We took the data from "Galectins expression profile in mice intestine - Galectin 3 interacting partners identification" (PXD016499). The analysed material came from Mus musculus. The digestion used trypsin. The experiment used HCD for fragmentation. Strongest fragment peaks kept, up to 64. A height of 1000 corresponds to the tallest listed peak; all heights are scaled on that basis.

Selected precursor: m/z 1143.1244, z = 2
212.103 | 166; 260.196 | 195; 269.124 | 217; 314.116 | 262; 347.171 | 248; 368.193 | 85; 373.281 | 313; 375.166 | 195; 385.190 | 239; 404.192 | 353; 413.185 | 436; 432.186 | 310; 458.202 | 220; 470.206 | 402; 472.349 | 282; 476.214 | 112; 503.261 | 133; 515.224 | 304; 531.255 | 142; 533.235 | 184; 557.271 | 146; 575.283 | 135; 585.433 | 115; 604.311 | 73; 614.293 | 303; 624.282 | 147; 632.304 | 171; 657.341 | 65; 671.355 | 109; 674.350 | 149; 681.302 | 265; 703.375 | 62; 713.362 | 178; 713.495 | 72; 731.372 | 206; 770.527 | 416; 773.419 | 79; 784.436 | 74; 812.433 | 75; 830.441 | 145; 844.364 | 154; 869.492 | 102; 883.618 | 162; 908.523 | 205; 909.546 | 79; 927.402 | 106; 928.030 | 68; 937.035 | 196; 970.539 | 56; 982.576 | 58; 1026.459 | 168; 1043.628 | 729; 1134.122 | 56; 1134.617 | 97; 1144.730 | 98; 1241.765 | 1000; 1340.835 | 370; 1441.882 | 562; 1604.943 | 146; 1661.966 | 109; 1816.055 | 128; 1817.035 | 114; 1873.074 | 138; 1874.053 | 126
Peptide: C(+39.99)VAVGPGGYTVVVC(+57.02)IGQIVLLK
Reliability: moderate
Neutral mass: 2284.234 Da
Marked peaks:
212.103: internal GPG
260.196: y(2)
269.124: internal GPGG
314.116: b(3)
373.281: y(3)
375.166: internal PGGY
385.190: a(4)
413.185: b(4)
470.206: b(5)
472.349: y(4)
476.214: internal PGGYT
575.283: internal PGGYTV
585.433: y(5)
624.282: b(7)
681.302: b(8)
713.495: y(6)
844.364: b(9)
908.523: y(17)++
927.402: b(10)-H2O
928.030: y(18)-H2O++
937.035: y(18)++
1043.628: y(9)
1134.122: parent-H2O++
1134.617: parent-NH3++
1241.765: y(11)
1340.835: y(12)
1441.882: y(13)
1604.943: y(14)
1661.966: y(15)
1816.055: y(17)
1873.074: y(18)